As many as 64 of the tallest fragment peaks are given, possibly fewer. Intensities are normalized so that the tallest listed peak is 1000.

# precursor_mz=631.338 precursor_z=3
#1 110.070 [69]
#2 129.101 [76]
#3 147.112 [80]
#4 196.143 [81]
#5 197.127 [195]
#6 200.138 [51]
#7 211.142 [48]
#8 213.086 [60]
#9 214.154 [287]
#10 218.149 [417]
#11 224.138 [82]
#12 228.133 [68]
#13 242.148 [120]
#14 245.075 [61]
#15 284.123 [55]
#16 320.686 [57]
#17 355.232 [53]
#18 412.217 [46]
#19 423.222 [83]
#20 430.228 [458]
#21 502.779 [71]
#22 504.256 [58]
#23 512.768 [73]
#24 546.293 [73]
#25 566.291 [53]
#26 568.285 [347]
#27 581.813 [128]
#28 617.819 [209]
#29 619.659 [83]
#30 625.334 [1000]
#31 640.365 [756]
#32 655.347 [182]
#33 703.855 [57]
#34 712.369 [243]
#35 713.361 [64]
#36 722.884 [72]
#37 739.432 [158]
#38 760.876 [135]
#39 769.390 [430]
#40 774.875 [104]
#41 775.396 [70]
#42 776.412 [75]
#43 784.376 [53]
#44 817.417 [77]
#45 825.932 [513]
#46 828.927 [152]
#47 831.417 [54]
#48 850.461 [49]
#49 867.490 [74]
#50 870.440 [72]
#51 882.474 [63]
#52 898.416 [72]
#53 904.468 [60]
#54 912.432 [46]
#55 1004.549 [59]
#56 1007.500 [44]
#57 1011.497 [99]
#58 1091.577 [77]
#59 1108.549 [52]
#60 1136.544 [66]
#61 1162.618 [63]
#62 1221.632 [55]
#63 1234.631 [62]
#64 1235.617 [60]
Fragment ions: y1 +K at 147.112, y2 +A at 218.149, y4 +PD at 430.228, y6 +PL at 640.365, y6++ at 320.686, y7 +V at 739.432, y8 +Q at 867.490, y9 +H at 1004.549, y9++ at 502.779, y10 +S at 1091.577, y10++ at 546.293, y11 +A at 1162.618, y11++ at 581.813, y12++ +F at 655.347, y13++ +N at 712.369, y14++ +N at 769.390, y15++ +L at 825.932, y16++ +L at 882.474, b2 +QL at 242.148, b3 +L at 355.232, y1-H2O at 129.101, y2-H2O at 200.138, y4-H2O at 412.217, y8-NH3 at 850.461, y13-NH3++ at 703.855, y14-NH3++ at 760.876, y15-NH3++ at 817.417, b2-H2O at 224.138, b5-NH3 at 566.291, b6-NH3 at 713.361, b8-H2O at 870.440, b9-H2O at 1007.500, b9-H2O++ at 504.256, b10-NH3 at 1136.544, b10-H2O++ at 568.285, b11-H2O at 1234.631, b11-NH3 at 1235.617, b11-H2O++ at 617.819, b13-H2O++ at 722.884, b15-H2O++ at 828.927, a2 at 214.154, parent-H2O+++ at 625.334, int VP at 197.127, int PL at 211.142, int PD at 213.086, int LN at 228.133, int PDA at 284.123, int PLPD at 423.222, Imm-H at 110.070
Proposed sequence: QLLNNFASHQVPLPDAK [0.99]
PTMs: none | Matched intensity: 88% | Bonds covered: 14 of 16 | Neutral mass: 1890.992 Da | Stretches of unproven order: P12-L13, P14-D15

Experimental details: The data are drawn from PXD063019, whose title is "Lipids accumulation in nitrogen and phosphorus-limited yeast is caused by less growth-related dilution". Species listed for the study: Yarrowia lipolytica and Rhodotorula toruloides. The sample: strain: IFO0880; material: cells; method: label-free data-dependent acquisition, Orbitrap Fusion Lumos. The peptides come from proteins digested with trypsin. Dissociation method: HCD.